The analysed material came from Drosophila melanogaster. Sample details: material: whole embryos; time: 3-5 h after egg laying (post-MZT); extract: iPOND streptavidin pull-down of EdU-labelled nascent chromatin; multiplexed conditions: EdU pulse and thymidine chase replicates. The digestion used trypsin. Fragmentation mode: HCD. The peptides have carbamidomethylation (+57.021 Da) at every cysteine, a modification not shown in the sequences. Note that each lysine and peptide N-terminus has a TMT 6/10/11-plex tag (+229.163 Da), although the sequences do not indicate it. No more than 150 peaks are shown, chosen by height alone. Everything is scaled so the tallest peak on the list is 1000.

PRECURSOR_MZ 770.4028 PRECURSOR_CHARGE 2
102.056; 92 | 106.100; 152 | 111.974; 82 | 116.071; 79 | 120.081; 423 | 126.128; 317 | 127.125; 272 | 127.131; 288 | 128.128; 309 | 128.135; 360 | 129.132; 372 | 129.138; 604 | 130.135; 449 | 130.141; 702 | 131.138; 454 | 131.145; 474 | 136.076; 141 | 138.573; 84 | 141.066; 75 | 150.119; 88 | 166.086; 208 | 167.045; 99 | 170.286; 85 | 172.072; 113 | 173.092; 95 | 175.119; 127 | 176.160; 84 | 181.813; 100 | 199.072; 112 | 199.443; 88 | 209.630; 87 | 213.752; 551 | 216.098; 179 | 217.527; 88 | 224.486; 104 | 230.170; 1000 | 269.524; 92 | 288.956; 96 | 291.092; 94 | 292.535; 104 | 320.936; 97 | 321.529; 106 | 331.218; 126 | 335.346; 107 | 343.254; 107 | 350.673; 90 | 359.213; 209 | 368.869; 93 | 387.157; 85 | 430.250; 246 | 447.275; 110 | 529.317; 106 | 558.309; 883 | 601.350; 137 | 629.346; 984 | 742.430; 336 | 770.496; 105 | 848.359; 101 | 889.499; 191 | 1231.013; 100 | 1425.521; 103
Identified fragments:
ion	m/z
y1 +F	166.086
b1 +E	359.213
b2 +A	430.250
b3 +Q	558.309
b4 +A	629.346
b5 +I	742.430
b6 +F	889.499
a1	331.218
a4	601.350
int. GGG	172.072
imm. E	102.056
imm. F	120.081
tag ion	230.170
tag reporter	126.128
tag reporter	127.125
tag reporter	127.131
tag reporter	128.128
tag reporter	128.135
tag reporter	129.132
tag reporter	129.138
tag reporter	130.135
tag reporter	130.141
tag reporter	131.138
tag reporter	131.145
Interpretation: EAQAIFVGGGNTF [99%]
Elemental formula: C67[13C]4H107N16[15N]O21
Error: -1.4 ppm
Explained intensity: 69%
From protein: Probable alpha-aspartyl dipeptidase (CG2200, Q9VYH3)
Species: Drosophila melanogaster
Precursor neutral mass: 1538.791 Da